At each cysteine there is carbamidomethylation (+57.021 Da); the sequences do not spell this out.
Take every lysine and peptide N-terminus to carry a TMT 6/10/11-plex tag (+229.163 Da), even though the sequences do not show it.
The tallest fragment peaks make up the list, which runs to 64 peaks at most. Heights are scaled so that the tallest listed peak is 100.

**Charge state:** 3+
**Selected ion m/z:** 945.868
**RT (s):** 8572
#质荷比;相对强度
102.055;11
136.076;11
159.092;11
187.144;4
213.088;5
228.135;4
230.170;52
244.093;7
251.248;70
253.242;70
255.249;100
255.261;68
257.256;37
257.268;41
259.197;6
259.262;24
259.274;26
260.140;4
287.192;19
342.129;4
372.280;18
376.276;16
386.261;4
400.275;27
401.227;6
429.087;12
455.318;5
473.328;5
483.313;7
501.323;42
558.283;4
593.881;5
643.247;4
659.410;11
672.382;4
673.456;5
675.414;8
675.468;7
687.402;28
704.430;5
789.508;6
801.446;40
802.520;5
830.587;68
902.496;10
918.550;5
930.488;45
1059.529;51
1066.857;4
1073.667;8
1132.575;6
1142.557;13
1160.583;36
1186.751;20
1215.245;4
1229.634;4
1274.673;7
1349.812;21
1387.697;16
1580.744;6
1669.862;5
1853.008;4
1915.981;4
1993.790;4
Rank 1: GITWNEETLNVYLENPKK - high
Modifications: only the fixed ones
Bond coverage: 14 of 17
From protein: Cytochrome c, somatic b (A0A3Q2CAD7)
Peaks accounted for: 376.276 -> y1, 830.587 -> y3, 1073.667 -> y5, 1186.751 -> y6, 593.881 -> y6^2+, 1349.812 -> y7, 675.414 -> y7^2+, 287.192 -> b1, 400.275 -> b2, 501.323 -> b3, 687.402 -> b4, 801.446 -> b5, 930.488 -> b6, 1059.529 -> b7, 1160.583 -> b8, 1387.697 -> b10, 483.313 -> b3-18, 1142.557 -> b8-18, 259.197 -> a1, 372.280 -> a2, 473.328 -> a3, 659.410 -> a4, 902.496 -> a6, 1132.575 -> a8, 228.135 -> int(LN), 244.093 -> int(NE), 455.318 -> int(PK), 102.055 -> Imm-E, 136.076 -> Imm-Y, 159.092 -> Imm-W, 230.170 -> tag ion

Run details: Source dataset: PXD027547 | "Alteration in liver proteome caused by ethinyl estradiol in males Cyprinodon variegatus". The sample was taken from Cyprinodon variegatus. Recorded for this sample: run type: fraction series; material: liver; sex: male; TMT mix: 5 ethinyl estradiol 100 ng/L pools and 5 solvent control (DMSO) pools; time: 7 days exposure. The enzyme used for digestion was trypsin. MS used: LTQ Orbitrap Elite.